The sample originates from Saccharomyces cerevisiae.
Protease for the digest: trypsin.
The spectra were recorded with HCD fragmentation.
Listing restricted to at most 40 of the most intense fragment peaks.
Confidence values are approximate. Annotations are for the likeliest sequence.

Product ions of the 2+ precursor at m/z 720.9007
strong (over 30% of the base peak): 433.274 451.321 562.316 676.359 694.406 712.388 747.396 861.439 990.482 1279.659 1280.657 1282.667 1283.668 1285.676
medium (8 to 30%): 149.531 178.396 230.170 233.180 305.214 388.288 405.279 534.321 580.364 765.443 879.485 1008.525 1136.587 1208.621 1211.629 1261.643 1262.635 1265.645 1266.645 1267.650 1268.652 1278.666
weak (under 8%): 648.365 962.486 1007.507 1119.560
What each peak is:
451.321 → y1 +K[+304.2071]
580.364 → y2 +E
694.406 → y3 +N
765.443 → y4 +A
879.485 → y5 +N
1008.525 → y6 +E
433.274 → b1 +[+304.2071]-Q
562.316 → b2 +E
676.359 → b3 +N
747.396 → b4 +A
861.439 → b5 +N
990.482 → b6 +E
405.279 → a1
534.321 → a2
648.365 → a3
962.486 → a6
712.388 → precursor-17(2+)
305.214 → whole tag
Candidates:
#1 [+304.2071]-QENANEK[+304.2071], secure, 99%
PTMs: a TMTpro tag on the N-terminus and a TMTpro tag on K7 | Formula: C48[13C]14H103N13[15N]4O21 | Calculated monoisotopic mass: 1439.7866 Da | Mass error: +0.2 ppm | Share of listed intensity explained: 43% | Cleavages seen: 6 of 6 | Precursor neutral mass: 1439.787 Da